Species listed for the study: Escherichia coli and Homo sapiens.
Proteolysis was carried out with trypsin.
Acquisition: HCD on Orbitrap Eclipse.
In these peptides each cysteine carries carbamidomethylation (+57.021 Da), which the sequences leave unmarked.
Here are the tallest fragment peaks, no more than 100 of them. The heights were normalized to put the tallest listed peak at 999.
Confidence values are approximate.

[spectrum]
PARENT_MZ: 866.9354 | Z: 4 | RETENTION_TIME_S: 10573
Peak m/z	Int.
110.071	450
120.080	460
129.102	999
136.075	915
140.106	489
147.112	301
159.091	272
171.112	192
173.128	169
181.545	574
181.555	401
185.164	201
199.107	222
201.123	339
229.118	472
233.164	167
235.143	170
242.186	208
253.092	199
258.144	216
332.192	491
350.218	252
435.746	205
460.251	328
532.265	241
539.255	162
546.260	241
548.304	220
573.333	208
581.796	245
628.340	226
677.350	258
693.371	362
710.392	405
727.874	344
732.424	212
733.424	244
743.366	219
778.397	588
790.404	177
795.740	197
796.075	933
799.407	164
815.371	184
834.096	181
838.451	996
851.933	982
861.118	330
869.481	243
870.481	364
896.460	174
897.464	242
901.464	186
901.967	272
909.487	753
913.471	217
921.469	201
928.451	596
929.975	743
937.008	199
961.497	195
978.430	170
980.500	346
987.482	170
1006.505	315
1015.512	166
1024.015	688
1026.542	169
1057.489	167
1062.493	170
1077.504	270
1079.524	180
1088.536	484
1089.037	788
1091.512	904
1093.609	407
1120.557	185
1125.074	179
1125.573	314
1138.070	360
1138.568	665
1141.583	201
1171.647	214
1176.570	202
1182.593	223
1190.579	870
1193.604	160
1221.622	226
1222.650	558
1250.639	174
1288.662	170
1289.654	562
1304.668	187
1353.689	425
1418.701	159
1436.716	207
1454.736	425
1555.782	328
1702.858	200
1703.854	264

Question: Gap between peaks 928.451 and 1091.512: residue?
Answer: Measured gap 163.061 versus residue mass 163.063: a match to tyrosine (Y).

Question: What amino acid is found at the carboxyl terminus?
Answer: K = lysine.

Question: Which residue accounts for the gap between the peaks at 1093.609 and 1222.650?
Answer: Observed 129.041, residue mass 129.043, matched to glutamate (E).

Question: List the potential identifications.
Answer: IKWGDAGAEYVVESTGVFTTMEK(prop)AGAHLQGGAK
Est. probability: 90%

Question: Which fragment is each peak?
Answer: 110.071 is immonium H | 120.080 is immonium F | 129.102 is y1-H2O+ | 136.075 is immonium Y | 147.112 is y1+ | 159.091 is immonium W | 201.123 is y2-NH3+ | 229.118 is VE internal | 242.186 is b2+ | 258.144 is y3-NH3+ | 332.192 is y4+ | 460.251 is y5+ | 546.260 is b10++ | 573.333 is y6+ | 677.350 is y13++ | 693.371 is y7-NH3+ | 710.392 is y7+ | 727.874 is y14++ | 778.397 is y15++ | 799.407 is b8+ | 838.451 is y9+ | 851.933 is y16++ | 901.464 is y17++ | 901.967 is y17++ isotope | 909.487 is y10+ | 921.469 is y18-NH3++ | 928.451 is b9+ | 929.975 is y18++ | 980.500 is y19++ | 1024.015 is y20++ | 1079.524 is y21-H2O++ | 1088.536 is y21++ | 1089.037 is y21++ isotope | 1091.512 is b10+ | 1093.609 is y11+ | 1138.070 is y22++ | 1138.568 is y22++ isotope | 1190.579 is b11+ | 1222.650 is y12+ | 1289.654 is b12+ | 1353.689 is y13+ | 1418.701 is b13+ | 1436.716 is y14-H2O+ | 1454.736 is y14+ | 1555.782 is y15+ | 1702.858 is y16+ | 1703.854 is y16+ isotope